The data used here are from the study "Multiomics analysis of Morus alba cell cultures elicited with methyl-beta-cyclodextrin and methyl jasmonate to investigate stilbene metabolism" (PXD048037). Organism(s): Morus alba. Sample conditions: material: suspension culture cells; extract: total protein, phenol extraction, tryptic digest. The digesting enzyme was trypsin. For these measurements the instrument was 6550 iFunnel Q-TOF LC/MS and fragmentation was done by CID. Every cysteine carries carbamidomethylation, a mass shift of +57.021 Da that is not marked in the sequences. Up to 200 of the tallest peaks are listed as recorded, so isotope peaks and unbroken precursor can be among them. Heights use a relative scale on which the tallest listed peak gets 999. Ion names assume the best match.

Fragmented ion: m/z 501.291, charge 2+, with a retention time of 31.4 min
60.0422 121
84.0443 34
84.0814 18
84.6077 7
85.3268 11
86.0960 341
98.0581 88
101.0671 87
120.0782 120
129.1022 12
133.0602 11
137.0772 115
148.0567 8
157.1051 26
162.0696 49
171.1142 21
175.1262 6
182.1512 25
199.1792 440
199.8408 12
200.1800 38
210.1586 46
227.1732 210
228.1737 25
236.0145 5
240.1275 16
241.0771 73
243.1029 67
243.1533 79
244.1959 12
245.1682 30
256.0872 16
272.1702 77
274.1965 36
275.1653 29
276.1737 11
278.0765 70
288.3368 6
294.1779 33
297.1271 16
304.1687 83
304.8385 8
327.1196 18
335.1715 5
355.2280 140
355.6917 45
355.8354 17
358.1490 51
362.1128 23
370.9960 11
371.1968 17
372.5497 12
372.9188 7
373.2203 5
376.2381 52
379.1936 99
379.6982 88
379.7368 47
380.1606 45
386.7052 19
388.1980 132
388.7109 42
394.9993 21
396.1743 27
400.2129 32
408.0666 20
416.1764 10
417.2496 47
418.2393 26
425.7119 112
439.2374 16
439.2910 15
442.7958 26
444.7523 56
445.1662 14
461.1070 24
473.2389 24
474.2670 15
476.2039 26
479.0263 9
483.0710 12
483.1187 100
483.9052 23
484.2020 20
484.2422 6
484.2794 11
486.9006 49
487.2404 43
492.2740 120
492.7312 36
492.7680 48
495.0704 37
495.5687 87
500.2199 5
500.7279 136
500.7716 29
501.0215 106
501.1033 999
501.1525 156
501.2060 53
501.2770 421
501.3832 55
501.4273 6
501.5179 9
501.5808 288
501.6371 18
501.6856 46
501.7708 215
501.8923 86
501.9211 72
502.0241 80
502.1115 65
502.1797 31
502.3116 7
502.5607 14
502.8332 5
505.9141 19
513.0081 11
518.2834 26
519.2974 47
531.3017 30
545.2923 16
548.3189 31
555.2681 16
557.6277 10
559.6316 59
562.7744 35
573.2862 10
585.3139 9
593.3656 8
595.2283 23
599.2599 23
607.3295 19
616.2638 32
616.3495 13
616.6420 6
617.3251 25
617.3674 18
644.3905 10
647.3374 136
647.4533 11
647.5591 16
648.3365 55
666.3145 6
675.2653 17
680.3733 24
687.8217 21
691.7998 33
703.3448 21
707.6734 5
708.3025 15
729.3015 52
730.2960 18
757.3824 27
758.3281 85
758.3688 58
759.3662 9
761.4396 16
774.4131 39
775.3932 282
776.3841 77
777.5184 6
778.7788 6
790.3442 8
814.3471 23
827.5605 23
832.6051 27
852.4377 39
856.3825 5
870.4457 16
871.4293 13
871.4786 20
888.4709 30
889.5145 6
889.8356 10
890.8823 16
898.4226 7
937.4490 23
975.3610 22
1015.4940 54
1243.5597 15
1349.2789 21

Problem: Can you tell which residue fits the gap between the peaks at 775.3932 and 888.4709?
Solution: The gap is 113.0777, which matches leucine or isoleucine (L/I), residue mass 113.0841.

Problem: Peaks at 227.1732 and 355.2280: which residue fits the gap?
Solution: A residue mass of 128.0586, that of glutamine (Q), matches the observed gap of 128.0548.

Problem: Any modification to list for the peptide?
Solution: Nope.

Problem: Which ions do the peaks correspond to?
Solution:
* 84.0443 = imm. E-H2O
* 86.0960 = imm. L/I
* 199.1792 = a2
* 200.1800 = a2 13C
* 227.1732 = b2
* 355.2280 = b3
* 379.1936 = y6-H2O^2
* 379.6982 = y6-H2O^2 13C
* 388.1980 = y6^2
* 400.2129 = y3-NH3
* 417.2496 = y3
* 484.2794 = b4
* 492.2740 = p-H2O^2
* 492.7680 = p-NH3^2
* 501.2770 = p^2
* 518.2834 = y4
* 585.3139 = b5
* 647.3374 = y5
* 648.3365 = y5 13C
* 757.3824 = y6-H2O
* 758.3688 = y6-NH3
* 759.3662 = y6-NH3 13C
* 775.3932 = y6
* 870.4457 = y7-H2O
* 871.4293 = y7-NH3
* 888.4709 = y7

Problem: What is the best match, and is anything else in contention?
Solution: LLQETIER
How sure: fairly confident, 90%
Lower-ranked matches: none close

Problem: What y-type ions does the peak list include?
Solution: y3, y4, y5, y6 and y7.

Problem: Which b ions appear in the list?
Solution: b2, b3, b4 and b5.

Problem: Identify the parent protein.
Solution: Golgin candidate 5 (L484_026219, W9RUW8, Morus notabilis), residues 578 to 585.

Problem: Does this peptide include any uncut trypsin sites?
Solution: None were missed.